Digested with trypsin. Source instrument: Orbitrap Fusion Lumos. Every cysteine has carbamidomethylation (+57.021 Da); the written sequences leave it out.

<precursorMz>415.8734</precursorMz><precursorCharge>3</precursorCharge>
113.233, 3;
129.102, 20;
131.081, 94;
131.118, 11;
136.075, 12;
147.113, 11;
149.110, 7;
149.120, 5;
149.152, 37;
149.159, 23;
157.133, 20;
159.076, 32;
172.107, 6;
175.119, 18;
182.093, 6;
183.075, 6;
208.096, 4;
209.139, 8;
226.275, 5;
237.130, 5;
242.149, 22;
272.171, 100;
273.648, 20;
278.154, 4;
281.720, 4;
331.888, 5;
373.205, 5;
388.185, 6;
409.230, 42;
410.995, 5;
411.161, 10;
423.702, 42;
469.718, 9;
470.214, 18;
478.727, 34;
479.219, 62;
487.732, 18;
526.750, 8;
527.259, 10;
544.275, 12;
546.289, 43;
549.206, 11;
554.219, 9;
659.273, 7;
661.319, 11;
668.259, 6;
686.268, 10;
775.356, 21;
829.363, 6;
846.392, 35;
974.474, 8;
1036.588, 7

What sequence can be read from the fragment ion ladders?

The precursor sits at m/z 415.8734 with charge 3+, so the neutral mass is 1244.598 Da.

Reading the y ions from the C-terminus, with water plus a proton (19.018) as the start:
y1 175.119: +156.101 = R
y2 272.171: +97.052 = P
y3 409.230: +137.059 = H
y4 546.289: +137.059 = H
y5 661.319: +115.030 = D
y6 775.356: +114.037 = N
y7 846.392: +71.036 = A
From the final y ion to the whole peptide (MH+): 399.21 = an open gap

Result: [399.21]ANDHHPR, incomplete where a mass is shown.

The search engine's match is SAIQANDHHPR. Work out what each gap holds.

Gap 399.21 -> SAIQ (399.212)
The peptide's calculated mass is 1244.601 Da.

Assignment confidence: almost certain, 99%
Assignments: a2 at 131.081; b2 at 159.076; y1 at 175.119; int IQ at 242.149; y2 at 272.171; y4^2 at 273.648; y6^2 at 388.185; y3 at 409.230; y7^2 at 423.702; b9-H2O^2 at 478.727; b9-NH3^2 at 479.219; b9^2 at 487.732; y9^2 at 544.275; y4 at 546.289; y5 at 661.319; y6 at 775.356; y7-NH3 at 829.363; y7 at 846.392